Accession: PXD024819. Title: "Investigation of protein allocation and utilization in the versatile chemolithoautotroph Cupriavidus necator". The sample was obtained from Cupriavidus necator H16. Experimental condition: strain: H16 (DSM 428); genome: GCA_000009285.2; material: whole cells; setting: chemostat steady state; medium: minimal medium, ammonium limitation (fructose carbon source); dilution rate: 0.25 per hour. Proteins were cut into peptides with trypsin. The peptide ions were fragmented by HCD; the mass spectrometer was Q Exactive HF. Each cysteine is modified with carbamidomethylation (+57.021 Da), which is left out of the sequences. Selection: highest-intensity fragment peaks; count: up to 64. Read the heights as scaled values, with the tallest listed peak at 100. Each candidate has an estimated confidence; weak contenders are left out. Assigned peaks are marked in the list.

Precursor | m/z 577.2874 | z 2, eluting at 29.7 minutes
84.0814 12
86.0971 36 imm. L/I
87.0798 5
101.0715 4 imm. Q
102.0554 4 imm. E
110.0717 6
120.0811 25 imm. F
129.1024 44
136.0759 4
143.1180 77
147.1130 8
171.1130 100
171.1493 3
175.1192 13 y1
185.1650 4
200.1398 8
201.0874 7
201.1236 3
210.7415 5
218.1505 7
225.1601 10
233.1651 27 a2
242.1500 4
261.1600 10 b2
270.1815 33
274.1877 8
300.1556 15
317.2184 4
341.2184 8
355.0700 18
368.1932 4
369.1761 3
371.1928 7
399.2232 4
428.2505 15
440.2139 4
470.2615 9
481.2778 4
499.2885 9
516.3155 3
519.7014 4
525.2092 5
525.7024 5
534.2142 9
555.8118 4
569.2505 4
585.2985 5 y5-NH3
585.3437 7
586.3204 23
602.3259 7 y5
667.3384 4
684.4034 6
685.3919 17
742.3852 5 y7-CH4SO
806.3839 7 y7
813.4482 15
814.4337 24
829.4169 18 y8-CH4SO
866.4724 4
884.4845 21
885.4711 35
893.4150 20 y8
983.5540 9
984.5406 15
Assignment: LFSGM(ox)GQLER
ID confidence: 90%
Mods: oxidation on M5
Chemical formula: C49H80N14O16S
Calculated monoisotopic mass: 1152.5597 Da
Mass error: +0.4 ppm
Bonds covered: 4 of 9